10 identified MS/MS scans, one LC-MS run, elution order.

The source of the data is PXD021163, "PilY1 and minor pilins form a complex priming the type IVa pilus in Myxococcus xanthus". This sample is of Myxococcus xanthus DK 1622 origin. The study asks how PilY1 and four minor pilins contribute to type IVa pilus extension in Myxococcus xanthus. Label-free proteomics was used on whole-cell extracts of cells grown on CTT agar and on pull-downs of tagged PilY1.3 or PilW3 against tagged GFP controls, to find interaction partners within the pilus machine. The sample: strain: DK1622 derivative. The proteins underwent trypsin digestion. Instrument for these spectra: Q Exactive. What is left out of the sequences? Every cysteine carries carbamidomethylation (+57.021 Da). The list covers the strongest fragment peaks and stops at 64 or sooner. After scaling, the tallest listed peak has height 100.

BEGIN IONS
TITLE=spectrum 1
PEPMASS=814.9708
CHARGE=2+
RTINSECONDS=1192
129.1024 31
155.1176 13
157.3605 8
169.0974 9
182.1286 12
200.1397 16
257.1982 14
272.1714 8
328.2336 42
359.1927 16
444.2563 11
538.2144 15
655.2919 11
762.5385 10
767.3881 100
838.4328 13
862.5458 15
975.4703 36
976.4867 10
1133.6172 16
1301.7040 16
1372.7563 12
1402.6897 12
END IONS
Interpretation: KKAPAPVVAPPPAEEK
P(correct): 0.90
Theoretical neutral mass: 1627.9297 Da; Bond coverage: 5 of 15; Protein's organism: Myxococcus xanthus; Order not fixed by the main ion series: P4-A5, P6-V8, P10-K16
Interpreted peaks: 767.3881 = y7 | 838.4328 = y8 | 1133.6172 = y11 | 1301.7040 = y13 | 1372.7563 = y14 | 257.1982 = b2 | 328.2336 = b3 | 862.5458 = b9 | 129.1024 = y1-H2O | 169.0974 = internal AP | 200.1397 = internal KA

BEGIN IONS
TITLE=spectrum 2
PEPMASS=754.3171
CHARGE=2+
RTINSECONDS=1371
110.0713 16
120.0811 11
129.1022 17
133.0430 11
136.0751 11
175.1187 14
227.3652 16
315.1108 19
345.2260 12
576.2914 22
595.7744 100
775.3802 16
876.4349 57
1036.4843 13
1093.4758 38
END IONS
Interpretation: DDSPGCTAQACGLR
P(correct): 0.99
Theoretical neutral mass: 1506.6191 Da; Bond coverage: 8 of 13; Protein's organism: Myxococcus xanthus; Order not fixed by the main ion series: D1-S3, A8-Q9, A10-C11, G12-L13
Interpreted peaks: 175.1187 = y1 | 345.2260 = y3 | 576.2914 = y5 | 775.3802 = y7 | 876.4349 = y8 | 1036.4843 = y9 | 1093.4758 = y10 | 595.7744 = y11(2+) | 315.1108 = internal PGC | 133.0430 = imm(C(cam))

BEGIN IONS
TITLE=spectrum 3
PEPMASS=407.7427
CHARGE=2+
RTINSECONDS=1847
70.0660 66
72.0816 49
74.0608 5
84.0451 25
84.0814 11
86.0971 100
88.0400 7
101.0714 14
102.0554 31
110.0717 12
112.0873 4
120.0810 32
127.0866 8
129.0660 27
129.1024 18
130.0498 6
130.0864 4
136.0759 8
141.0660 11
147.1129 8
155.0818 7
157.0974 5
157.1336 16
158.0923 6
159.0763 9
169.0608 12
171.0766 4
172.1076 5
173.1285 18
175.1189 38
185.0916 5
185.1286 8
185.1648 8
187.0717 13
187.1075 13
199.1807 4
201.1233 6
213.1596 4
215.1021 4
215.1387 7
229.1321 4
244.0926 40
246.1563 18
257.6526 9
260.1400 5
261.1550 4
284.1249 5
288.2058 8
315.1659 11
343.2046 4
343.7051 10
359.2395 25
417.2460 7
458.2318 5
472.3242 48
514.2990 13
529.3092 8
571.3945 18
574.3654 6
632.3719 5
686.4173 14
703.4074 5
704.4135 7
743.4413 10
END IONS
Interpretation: AGDVLLAR
P(correct): 0.99
Theoretical neutral mass: 813.4709 Da; Bond coverage: 7 of 7; Protein's organism: Myxococcus xanthus; Order not fixed by the main ion series: none
Interpreted peaks: 175.1189 = y1 | 246.1563 = y2 | 359.2395 = y3 | 472.3242 = y4 | 571.3945 = y5 | 686.4173 = y6 | 743.4413 = y7 | 129.0660 = b2 | 244.0926 = b3 | 158.0923 = y1-NH3 | 229.1321 = y2-NH3 | 101.0714 = a2 | 157.1336 = internal LA-CO | 185.1286 = internal LA | 185.1648 = internal VL-CO | 187.1075 = internal DV-CO | 213.1596 = internal VL | 215.1021 = internal DV | 72.0816 = imm(V) | 86.0971 = imm(L/I) | 88.0400 = imm(D) | 112.0873 = imm(R-NH3)

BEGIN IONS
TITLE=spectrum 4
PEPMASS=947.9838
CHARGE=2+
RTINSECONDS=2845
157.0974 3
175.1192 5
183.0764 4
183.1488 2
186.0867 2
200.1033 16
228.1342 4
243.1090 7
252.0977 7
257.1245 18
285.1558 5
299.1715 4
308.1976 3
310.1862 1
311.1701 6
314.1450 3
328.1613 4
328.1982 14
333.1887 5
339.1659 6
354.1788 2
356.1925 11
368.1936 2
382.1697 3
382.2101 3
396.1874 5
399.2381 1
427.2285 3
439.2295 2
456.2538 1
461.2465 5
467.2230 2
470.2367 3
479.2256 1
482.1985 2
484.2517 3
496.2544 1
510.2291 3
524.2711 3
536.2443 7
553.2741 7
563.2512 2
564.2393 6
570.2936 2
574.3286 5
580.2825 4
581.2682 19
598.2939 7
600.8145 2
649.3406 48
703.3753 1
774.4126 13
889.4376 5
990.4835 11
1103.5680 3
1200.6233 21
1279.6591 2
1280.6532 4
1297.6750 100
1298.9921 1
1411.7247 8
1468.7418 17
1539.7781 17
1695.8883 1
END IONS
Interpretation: AQGVAGNPPITDAELQSAR
P(correct): 0.99
Theoretical neutral mass: 1893.9545 Da; Bond coverage: 16 of 18; Protein's organism: Myxococcus xanthus; Order not fixed by the main ion series: A1-Q2, S17-A18
Interpreted peaks: 175.1192 = y1 | 333.1887 = y3 | 461.2465 = y4 | 574.3286 = y5 | 703.3753 = y6 | 774.4126 = y7 | 889.4376 = y8 | 990.4835 = y9 | 1103.5680 = y10 | 1200.6233 = y11 | 600.8145 = y11(2+) | 1297.6750 = y12 | 649.3406 = y12(2+) | 1411.7247 = y13 | 1468.7418 = y14 | 1539.7781 = y15 | 200.1033 = b2 | 257.1245 = b3 | 356.1925 = b4 | 427.2285 = b5 | 484.2517 = b6 | 598.2939 = b7 | 1279.6591 = y12-H2O | 1280.6532 = y12-NH3 | 183.0764 = b2-NH3 | 339.1659 = b4-NH3 | 467.2230 = b6-NH3 | 580.2825 = b7-H2O | 581.2682 = b7-NH3 | 328.1982 = a4 | 399.2381 = a5 | 456.2538 = a6 | 157.0974 = internal GV | 186.0867 = internal QG | 228.1342 = internal GVA | 243.1090 = internal AGN | 285.1558 = internal QGV | 308.1976 = internal PPI | 524.2711 = internal PPITD

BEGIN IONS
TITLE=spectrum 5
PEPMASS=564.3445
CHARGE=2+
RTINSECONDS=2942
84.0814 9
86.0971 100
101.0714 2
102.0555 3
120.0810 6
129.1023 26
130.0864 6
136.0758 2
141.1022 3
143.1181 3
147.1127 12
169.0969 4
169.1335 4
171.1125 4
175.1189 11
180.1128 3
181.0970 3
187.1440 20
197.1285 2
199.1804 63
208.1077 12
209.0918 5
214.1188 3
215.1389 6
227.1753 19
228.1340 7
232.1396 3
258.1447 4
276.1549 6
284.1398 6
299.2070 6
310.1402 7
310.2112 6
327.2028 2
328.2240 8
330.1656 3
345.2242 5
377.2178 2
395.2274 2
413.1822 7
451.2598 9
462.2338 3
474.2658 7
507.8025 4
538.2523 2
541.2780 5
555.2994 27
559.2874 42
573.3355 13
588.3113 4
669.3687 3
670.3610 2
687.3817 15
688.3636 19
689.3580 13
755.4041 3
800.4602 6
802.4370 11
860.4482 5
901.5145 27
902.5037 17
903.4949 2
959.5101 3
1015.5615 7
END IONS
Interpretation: LITIKPWEK
P(correct): 0.99
Theoretical neutral mass: 1126.6750 Da; Bond coverage: 8 of 8; Protein's organism: Myxococcus xanthus; Order not fixed by the main ion series: none
Interpreted peaks: 147.1127 = y1 | 276.1549 = y2 | 462.2338 = y3 | 559.2874 = y4 | 687.3817 = y5 | 800.4602 = y6 | 901.5145 = y7 | 451.2598 = y7(2+) | 507.8025 = y8(2+) | 227.1753 = b2 | 328.2240 = b3 | 129.1023 = y1-H2O | 130.0864 = y1-NH3 | 258.1447 = y2-H2O | 541.2780 = y4-H2O | 669.3687 = y5-H2O | 670.3610 = y5-NH3 | 310.2112 = b3-H2O | 199.1804 = a2 | 187.1440 = internal IT-CO | 197.1285 = internal IT-H2O | 215.1389 = internal IT | 284.1398 = internal PW | 413.1822 = internal PWE | 84.0814 = imm(K-NH3) | 86.0971 = imm(L/I) | 102.0555 = imm(E)

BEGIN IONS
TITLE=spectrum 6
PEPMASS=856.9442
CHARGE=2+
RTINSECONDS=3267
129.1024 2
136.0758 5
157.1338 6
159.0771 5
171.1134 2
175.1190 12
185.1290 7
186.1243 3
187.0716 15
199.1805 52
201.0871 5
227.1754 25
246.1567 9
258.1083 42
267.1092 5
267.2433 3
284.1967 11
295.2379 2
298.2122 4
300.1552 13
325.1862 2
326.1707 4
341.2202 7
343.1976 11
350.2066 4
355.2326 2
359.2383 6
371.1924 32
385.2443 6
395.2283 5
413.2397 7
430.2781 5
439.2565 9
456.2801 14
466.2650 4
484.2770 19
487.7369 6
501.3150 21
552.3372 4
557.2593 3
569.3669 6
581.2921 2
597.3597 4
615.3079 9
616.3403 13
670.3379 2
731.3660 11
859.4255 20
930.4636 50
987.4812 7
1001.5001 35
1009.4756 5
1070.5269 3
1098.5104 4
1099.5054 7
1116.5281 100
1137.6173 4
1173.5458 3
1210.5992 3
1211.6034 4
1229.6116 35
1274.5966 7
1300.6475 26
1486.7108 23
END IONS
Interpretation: LIGEALDAAQDDAALAR
P(correct): 0.99
Theoretical neutral mass: 1711.8741 Da; Bond coverage: 15 of 16; Protein's organism: Myxococcus xanthus; Order not fixed by the main ion series: none
Interpreted peaks: 175.1190 = y1 | 246.1567 = y2 | 359.2383 = y3 | 430.2781 = y4 | 501.3150 = y5 | 616.3403 = y6 | 731.3660 = y7 | 859.4255 = y8 | 930.4636 = y9 | 1001.5001 = y10 | 1116.5281 = y11 | 1229.6116 = y12 | 615.3079 = y12(2+) | 1300.6475 = y13 | 1486.7108 = y15 | 227.1754 = b2 | 284.1967 = b3 | 413.2397 = b4 | 484.2770 = b5 | 597.3597 = b6 | 1098.5104 = y11-H2O | 1099.5054 = y11-NH3 | 1211.6034 = y12-H2O | 395.2283 = b4-H2O | 466.2650 = b5-H2O | 199.1805 = a2 | 385.2443 = a4 | 456.2801 = a5 | 569.3669 = a6 | 157.1338 = internal AL-CO | 159.0771 = internal GE-CO | 171.1134 = internal IG | 185.1290 = internal AL | 187.0716 = internal GE | 201.0871 = internal EA | 258.1083 = internal GEA | 300.1552 = internal IGE | 371.1924 = internal IGEA

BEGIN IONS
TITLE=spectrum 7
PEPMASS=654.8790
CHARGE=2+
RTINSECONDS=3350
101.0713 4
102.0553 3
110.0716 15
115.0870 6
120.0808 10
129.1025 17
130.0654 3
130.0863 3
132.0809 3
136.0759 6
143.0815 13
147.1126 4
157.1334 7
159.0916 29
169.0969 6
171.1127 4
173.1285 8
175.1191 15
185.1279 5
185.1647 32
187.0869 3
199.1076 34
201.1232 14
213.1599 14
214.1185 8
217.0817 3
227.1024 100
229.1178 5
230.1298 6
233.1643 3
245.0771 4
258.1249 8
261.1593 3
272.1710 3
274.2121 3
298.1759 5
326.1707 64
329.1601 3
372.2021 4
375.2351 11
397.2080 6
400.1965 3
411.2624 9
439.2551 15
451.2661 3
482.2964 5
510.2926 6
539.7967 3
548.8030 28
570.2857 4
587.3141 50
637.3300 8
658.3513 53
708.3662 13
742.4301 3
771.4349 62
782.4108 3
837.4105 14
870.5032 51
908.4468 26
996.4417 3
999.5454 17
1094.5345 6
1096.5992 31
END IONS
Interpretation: IVPEVIAPDTVR
P(correct): 0.99
Theoretical neutral mass: 1307.7449 Da; Bond coverage: 8 of 11; Protein's organism: Myxococcus xanthus; Order not fixed by the main ion series: I1-V2, P8-D9, T10-V11
Interpreted peaks: 175.1191 = y1 | 375.2351 = y3 | 587.3141 = y5 | 658.3513 = y6 | 771.4349 = y7 | 870.5032 = y8 | 999.5454 = y9 | 1096.5992 = y10 | 548.8030 = y10(2+) | 213.1599 = b2 | 439.2551 = b4 | 570.2857 = y5-NH3 | 539.7967 = y10-H2O(2+) | 185.1647 = a2 | 411.2624 = a4 | 157.1334 = internal IA-CO | 169.0969 = internal AP | 173.1285 = internal TV-CO | 185.1279 = internal IA | 199.1076 = internal PE-CO | 201.1232 = internal TV | 217.0817 = internal DT | 227.1024 = internal PE | 229.1178 = internal EV | 326.1707 = internal VPE | 397.2080 = internal IAPD | 510.2926 = internal PEVIA | 102.0553 = imm(E)

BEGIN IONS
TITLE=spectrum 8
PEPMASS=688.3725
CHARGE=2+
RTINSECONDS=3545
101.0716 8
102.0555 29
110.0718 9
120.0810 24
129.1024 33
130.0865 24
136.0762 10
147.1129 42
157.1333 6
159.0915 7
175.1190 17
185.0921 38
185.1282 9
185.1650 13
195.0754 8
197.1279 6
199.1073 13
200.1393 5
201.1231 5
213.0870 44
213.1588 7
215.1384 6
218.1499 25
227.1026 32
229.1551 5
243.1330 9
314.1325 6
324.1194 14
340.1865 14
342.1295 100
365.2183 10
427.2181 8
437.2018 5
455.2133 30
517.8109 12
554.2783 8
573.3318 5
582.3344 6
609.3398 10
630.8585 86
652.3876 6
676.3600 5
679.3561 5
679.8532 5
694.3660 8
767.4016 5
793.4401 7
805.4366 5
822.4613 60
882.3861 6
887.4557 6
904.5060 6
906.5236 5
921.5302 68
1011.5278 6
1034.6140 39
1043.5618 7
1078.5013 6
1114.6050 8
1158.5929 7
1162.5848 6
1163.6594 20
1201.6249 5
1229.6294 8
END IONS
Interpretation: DPELVGRPFFAK
P(correct): 0.99
Theoretical neutral mass: 1374.7296 Da; Bond coverage: 9 of 11; Protein's organism: Myxococcus xanthus; Order not fixed by the main ion series: G6-R7, P8-F9
Interpreted peaks: 147.1129 = y1 | 218.1499 = y2 | 365.2183 = y3 | 609.3398 = y5 | 822.4613 = y7 | 921.5302 = y8 | 1034.6140 = y9 | 517.8109 = y9(2+) | 1163.6594 = y10 | 582.3344 = y10(2+) | 630.8585 = y11(2+) | 213.0870 = b2 | 342.1295 = b3 | 455.2133 = b4 | 554.2783 = b5 | 767.4016 = b7 | 1011.5278 = b9 | 1158.5929 = b10 | 1229.6294 = b11 | 129.1024 = y1-H2O | 130.0865 = y1-NH3 | 200.1393 = y2-H2O | 201.1231 = y2-NH3 | 805.4366 = y7-NH3 | 904.5060 = y8-NH3 | 573.3318 = y10-H2O(2+) | 195.0754 = b2-H2O | 324.1194 = b3-H2O | 437.2018 = b4-H2O | 185.0921 = a2 | 314.1325 = a3 | 427.2181 = a4 | 679.8532 = prec-NH3(2+) | 185.1650 = internal LV-CO | 199.1073 = internal PE-CO | 213.1588 = internal LV | 215.1384 = internal EL-CO | 227.1026 = internal PE | 243.1330 = internal EL | 340.1865 = internal PEL | 102.0555 = imm(E) | 120.0810 = imm(F)

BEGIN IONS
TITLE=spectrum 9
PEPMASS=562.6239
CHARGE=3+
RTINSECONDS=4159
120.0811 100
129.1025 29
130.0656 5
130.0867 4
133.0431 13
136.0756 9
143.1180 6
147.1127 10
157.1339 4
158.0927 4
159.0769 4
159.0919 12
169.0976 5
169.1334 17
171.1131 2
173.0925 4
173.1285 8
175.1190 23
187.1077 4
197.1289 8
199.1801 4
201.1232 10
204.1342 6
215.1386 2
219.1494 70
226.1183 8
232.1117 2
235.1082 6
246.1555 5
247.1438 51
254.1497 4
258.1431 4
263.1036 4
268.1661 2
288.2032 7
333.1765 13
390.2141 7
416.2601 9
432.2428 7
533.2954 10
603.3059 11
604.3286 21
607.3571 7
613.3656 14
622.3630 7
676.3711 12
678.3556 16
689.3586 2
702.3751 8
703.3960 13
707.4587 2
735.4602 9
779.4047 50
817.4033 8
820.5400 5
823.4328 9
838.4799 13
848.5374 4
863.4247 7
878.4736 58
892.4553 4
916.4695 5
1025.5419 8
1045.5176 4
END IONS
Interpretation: KLTFDAFCVATVGEK
P(correct): 0.99
Theoretical neutral mass: 1684.8494 Da; Bond coverage: 8 of 14; Protein's organism: Myxococcus xanthus; Order not fixed by the main ion series: K1-A6, G13-E14
Interpreted peaks: 147.1127 = y1 | 333.1765 = y3 | 432.2428 = y4 | 533.2954 = y5 | 604.3286 = y6 | 703.3960 = y7 | 863.4247 = y8 | 676.3711 = b6 | 823.4328 = b7 | 129.1025 = y1-H2O | 130.0867 = y1-NH3 | 258.1431 = y2-H2O | 130.0656 = y2-NH3(2+) | 120.0811 = imm(F) | 133.0431 = imm(C(cam))
Looks chimeric with: RPTPVALLPQPLVER (3+, m/z 562.67): 175.1190 = y1 | 613.3656 = y5 | 622.3630 = b6 | 838.4799 = y7 | 848.5374 = b8

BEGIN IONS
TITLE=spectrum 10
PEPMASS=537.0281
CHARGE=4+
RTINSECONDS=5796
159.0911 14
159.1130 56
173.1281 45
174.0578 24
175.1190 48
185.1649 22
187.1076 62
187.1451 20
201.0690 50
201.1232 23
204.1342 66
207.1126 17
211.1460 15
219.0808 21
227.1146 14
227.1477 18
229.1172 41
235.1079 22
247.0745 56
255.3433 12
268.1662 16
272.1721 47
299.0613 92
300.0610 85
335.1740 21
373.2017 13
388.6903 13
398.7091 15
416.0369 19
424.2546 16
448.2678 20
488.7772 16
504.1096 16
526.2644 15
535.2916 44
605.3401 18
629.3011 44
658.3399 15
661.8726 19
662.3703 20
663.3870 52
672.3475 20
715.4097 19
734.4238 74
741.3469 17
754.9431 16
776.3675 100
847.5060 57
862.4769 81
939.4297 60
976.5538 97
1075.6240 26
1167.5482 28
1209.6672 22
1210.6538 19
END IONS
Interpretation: MDASRAQFYVELAKSLMGK
P(correct): 0.99
Theoretical neutral mass: 2144.0758 Da; Bond coverage: 9 of 18; Protein's organism: Myxococcus xanthus; Order not fixed by the main ion series: M1-D2, A3-Y9, S15-L16, G18-K19
Interpreted peaks: 204.1342 = y2 | 335.1740 = y3 | 535.2916 = y5 | 663.3870 = y6 | 734.4238 = y7 | 847.5060 = y8 | 424.2546 = y8(2+) | 976.5538 = y9 | 488.7772 = y9(2+) | 1075.6240 = y10 | 247.0745 = b2 | 187.1076 = y2-NH3 | 219.0808 = a2